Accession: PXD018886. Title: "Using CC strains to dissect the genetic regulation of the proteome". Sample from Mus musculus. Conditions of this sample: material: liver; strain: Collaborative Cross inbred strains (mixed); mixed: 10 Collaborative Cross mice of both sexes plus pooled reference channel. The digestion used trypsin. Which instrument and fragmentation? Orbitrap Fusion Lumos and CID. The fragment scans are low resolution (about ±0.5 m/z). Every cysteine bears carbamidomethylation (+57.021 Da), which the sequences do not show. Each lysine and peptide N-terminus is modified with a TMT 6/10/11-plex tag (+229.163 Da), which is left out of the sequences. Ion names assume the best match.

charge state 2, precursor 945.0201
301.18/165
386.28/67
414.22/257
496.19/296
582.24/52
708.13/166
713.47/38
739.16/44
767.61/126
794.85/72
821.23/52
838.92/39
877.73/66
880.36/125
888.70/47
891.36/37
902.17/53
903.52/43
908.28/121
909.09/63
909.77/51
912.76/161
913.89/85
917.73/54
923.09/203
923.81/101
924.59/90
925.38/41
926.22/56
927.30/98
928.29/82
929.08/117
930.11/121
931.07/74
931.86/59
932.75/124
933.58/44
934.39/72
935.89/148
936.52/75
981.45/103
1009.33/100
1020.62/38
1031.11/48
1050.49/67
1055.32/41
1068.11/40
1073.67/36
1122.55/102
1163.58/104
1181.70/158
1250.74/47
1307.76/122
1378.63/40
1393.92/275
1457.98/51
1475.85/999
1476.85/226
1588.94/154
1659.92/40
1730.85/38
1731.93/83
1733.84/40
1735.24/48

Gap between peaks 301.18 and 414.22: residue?
Taking the difference yields 113.04, in agreement with leucine or isoleucine (L/I), residue mass 113.08.

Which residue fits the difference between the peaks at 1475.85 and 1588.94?
Taking the difference yields 113.09, in agreement with leucine or isoleucine (L/I), residue mass 113.08.

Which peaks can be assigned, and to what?
- 496.19: y4
- 708.13: y6 +PD
- 821.23: y7 +L
- 908.28: y8 +S
- 1009.33: y9 +T
- 1122.55: y10 +L
- 1307.76: y12 +GQ
- 1378.63: y13 +A
- 1475.85: y14 +P
- 1588.94: y15 +L
- 794.85: y15++
- 301.18: b1 +A
- 414.22: b2 +L
- 582.24: b4 +PA
- 767.61: b6 +GQ
- 880.36: b7 +L
- 981.45: b8 +T
- 1181.70: b10 +SL
- 1393.92: b12 +PD
- 891.36: y8-NH3
- 1050.49: b9-H2O
- 1163.58: b10-H2O
- 386.28: a2
- 935.89: parent-H2O++
- 909.09: y8 isotope
- 1476.85: y14 isotope

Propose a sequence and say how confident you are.
ALPAGQLTSLPDYASR (0.99)

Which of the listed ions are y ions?
y4, y6, y7, y8, y9, y10, y12, y13, y14 and y15.